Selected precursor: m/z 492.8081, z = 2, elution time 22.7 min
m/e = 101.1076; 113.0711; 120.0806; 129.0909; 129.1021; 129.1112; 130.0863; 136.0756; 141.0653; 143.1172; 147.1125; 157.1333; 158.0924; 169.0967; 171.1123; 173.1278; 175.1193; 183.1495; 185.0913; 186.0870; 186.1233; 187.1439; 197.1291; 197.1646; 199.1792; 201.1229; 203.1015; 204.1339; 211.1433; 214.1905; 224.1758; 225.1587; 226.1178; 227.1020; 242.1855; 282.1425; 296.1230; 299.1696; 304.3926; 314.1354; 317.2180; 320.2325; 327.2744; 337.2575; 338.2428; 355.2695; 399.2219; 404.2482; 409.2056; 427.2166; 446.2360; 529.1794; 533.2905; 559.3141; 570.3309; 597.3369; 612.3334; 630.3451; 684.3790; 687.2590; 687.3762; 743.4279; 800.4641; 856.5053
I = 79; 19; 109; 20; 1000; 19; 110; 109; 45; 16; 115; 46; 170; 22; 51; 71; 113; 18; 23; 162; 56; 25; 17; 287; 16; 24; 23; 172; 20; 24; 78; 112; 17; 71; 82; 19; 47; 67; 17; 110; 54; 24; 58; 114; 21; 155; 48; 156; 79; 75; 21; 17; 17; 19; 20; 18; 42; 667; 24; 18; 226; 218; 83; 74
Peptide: KLIPESIGK (almost certain)
Modifications: none
Molecular formula: C45H81N11O13
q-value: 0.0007
Precursor neutral mass: 983.602 Da
Marked peaks:
a1+: 101.1076
y1-H2O+: 129.1021
y1-NH3+: 130.0863
int IG-CO: 143.1172
y1+: 147.1125
int IG: 171.1123
int SI-CO: 173.1278
int IP-CO: 183.1495
y2-H2O+: 186.1233
int SI: 201.1229
y2+: 204.1339
int IP: 211.1433
a2+: 214.1905
b2-H2O+: 224.1758
b2-NH3+: 225.1587
int PE: 227.1020
b2+: 242.1855
int PES-H2O: 296.1230
int PES: 314.1354
y3+: 317.2180
a3+: 327.2744
b3-H2O+: 337.2575
b3-NH3+: 338.2428
b3+: 355.2695
y4+: 404.2482
int IPES: 427.2166
y5+: 533.2905
y6-H2O+: 612.3334
y6+: 630.3451
y7+: 743.4279
y8+: 856.5053

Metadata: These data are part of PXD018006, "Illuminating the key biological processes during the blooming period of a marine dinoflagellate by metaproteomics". The sample under study is from Prorocentrum donghaiense. Experimental condition: material: cells (field phytoplankton); setting: coastal sea, dinoflagellate bloom area; extract: tryptic peptides, high-pH reversed-phase fraction. Proteolysis: trypsin. Measured on Q Exactive HF (HCD).